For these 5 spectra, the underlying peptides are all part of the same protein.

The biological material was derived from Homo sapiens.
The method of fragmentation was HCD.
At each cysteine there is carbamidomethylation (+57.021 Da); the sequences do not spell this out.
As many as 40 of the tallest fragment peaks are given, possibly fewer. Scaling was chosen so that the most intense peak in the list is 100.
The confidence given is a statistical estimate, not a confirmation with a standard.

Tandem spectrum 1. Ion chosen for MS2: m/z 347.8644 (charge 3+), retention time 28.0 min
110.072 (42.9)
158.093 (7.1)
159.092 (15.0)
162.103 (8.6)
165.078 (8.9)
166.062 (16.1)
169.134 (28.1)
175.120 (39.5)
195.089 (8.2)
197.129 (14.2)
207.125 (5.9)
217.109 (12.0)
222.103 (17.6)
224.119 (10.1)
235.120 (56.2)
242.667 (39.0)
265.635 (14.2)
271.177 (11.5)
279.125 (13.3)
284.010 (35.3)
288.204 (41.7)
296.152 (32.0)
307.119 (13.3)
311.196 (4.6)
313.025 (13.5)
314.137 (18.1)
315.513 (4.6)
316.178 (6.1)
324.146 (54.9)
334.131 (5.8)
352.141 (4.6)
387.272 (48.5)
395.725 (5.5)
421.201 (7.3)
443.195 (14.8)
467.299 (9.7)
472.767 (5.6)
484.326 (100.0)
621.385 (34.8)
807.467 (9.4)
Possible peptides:
* PHWHPVLR (confidence 99%)
Fragment matches: [(110.072, "immonium H"), (158.093, "y1-NH3"), (159.092, "immonium W"), (169.134, "int PV-CO"), (175.120, "y1"), (197.129, "int PV"), (207.125, "a2"), (217.109, "b2-H2O"), (235.120, "b2"), (242.667, "y4²⁺"), (271.177, "y2-NH3"), (288.204, "y2"), (296.152, "int HW-CO"), (311.196, "y5²⁺"), (315.513, "y7³⁺"), (324.146, "int HW"), (387.272, "y3"), (395.725, "y6-NH3²⁺"), (421.201, "b3"), (467.299, "y4-NH3"), (472.767, "y7²⁺"), (484.326, "y4"), (621.385, "y5"), (807.467, "y6")]

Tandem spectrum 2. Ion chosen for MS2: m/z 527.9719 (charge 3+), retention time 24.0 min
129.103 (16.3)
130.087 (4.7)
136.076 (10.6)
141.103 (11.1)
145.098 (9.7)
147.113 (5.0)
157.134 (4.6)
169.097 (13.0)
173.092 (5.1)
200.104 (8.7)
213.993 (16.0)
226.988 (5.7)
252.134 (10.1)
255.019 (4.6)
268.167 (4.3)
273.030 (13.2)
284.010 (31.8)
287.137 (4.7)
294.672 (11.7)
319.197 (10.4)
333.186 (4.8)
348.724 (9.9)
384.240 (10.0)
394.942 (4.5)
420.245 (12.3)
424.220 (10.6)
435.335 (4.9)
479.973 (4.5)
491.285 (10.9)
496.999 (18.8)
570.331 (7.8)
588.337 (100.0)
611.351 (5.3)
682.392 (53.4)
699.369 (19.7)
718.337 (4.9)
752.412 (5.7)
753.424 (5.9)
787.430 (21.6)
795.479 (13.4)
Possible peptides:
* APVKSQAIAQPATTAK (confidence 99%)
Fragment matches: [(129.103, "y1-H2O"), (130.087, "y1-NH3"), (141.103, "a2"), (145.098, "int AT-CO"), (147.113, "y1"), (169.097, "b2"), (173.092, "int AT"), (200.104, "int QA"), (268.167, "b3"), (287.137, "int SQA"), (294.672, "y6²⁺"), (319.197, "y3"), (333.186, "b7-NH3²⁺"), (420.245, "y4"), (491.285, "y5"), (570.331, "y6-H2O"), (588.337, "y6"), (611.351, "b6"), (682.392, "b7"), (699.369, "y7-NH3"), (787.430, "y8"), (795.479, "b8")]

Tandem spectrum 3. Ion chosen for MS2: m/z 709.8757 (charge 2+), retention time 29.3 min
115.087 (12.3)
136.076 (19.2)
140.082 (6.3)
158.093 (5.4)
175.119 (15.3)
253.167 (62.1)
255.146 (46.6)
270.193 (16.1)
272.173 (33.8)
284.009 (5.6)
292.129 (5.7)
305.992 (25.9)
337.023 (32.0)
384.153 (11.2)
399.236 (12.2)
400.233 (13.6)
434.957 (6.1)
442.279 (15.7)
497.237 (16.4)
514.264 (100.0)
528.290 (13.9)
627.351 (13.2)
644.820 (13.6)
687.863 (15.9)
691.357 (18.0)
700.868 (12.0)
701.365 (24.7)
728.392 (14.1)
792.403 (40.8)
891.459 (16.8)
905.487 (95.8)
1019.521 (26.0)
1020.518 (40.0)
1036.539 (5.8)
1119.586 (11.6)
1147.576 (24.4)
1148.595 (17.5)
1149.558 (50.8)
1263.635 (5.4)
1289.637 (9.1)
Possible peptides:
* IREDITYQQPR (confidence 99%)
Fragment matches: [(136.076, "immonium Y"), (158.093, "y1-NH3"), (175.119, "y1"), (253.167, "b2-NH3"), (255.146, "y2-NH3"), (270.193, "b2"), (272.173, "y2"), (292.129, "int YQ"), (399.236, "b3"), (400.233, "y3"), (497.237, "b4-NH3"), (514.264, "b4"), (528.290, "y4"), (627.351, "b5"), (644.820, "y10-NH3²⁺"), (691.357, "y5"), (700.868, "prec-H2O²⁺"), (701.365, "prec-NH3²⁺"), (728.392, "b6"), (792.403, "y6"), (891.459, "b7"), (905.487, "y7"), (1019.521, "b8"), (1020.518, "y8"), (1119.586, "a9"), (1147.576, "b9"), (1149.558, "y9")]

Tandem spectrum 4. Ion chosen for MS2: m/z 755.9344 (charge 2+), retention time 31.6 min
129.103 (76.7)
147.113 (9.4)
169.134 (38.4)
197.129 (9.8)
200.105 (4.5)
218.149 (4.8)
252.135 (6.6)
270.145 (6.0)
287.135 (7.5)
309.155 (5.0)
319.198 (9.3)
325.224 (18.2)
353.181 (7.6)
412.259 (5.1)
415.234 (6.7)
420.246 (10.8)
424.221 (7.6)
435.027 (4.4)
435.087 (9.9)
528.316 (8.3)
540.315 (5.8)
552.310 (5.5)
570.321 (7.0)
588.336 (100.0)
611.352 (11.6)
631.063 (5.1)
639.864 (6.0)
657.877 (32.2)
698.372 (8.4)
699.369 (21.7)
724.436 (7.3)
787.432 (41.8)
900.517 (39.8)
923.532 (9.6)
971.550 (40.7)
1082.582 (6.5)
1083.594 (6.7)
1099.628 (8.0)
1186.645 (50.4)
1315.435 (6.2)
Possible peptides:
* PVKSQAIAQPATTAK (confidence 99%)
Fragment matches: [(129.103, "y1-H2O"), (147.113, "y1"), (169.134, "a2"), (197.129, "b2"), (200.105, "int QA"), (218.149, "y2"), (252.135, "int PAT-H2O"), (270.145, "int PAT"), (287.135, "int SQA"), (319.198, "y3"), (325.224, "b3"), (412.259, "b4"), (415.234, "int KSQA"), (420.246, "y4"), (540.315, "b5"), (570.321, "y6-H2O"), (588.336, "y6"), (611.352, "b6"), (657.877, "y13²⁺"), (699.369, "y7-NH3"), (724.436, "b7"), (787.432, "y8"), (900.517, "y9"), (923.532, "b9"), (971.550, "y10"), (1082.582, "y11-NH3"), (1083.594, "y11-NH3 iso1"), (1186.645, "y12")]

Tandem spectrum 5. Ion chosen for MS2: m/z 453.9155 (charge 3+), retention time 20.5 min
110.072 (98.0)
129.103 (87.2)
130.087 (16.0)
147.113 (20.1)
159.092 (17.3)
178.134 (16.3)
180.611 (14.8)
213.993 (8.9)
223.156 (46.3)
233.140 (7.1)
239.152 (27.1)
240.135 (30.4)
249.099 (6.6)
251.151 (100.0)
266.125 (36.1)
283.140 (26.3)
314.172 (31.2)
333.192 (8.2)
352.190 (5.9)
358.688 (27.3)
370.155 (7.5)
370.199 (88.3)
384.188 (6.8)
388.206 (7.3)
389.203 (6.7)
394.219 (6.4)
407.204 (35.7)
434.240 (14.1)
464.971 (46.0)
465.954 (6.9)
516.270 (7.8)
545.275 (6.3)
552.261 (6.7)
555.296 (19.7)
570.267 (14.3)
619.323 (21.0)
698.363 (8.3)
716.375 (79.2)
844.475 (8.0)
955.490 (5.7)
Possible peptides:
* HLHQKPGQTWK (confidence 99%)
Fragment matches: [(110.072, "immonium H"), (129.103, "y1-H2O"), (130.087, "y1-NH3"), (147.113, "y1"), (159.092, "immonium W"), (223.156, "a2"), (233.140, "b2-H2O"), (251.151, "b2"), (266.125, "int HQ"), (283.140, "int PGQ"), (314.172, "b5-NH3²⁺"), (333.192, "y2"), (358.688, "y6²⁺"), (370.199, "b3-H2O"), (384.188, "int PGQT"), (388.206, "b3"), (394.219, "int HQK"), (434.240, "y3"), (516.270, "b4"), (545.275, "y4-NH3"), (555.296, "y9²⁺"), (570.267, "int PGQTW"), (619.323, "y5"), (698.363, "y6-H2O"), (716.375, "y6"), (844.475, "y7"), (955.490, "y8-NH3")]

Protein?
Alpha-ketoglutarate-dependent dioxygenase alkB homolog 3 (ALKBH3, Q96Q83).

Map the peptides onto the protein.
APVKSQAIAQPATTAK (16-31), PVKSQAIAQPATTAK (17-31), HLHQKPGQTWK (33-43), IREDITYQQPR (121-131), PHWHPVLR (152-159).

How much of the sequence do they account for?
The peptides include 46 of the 286 residues of the protein (16%).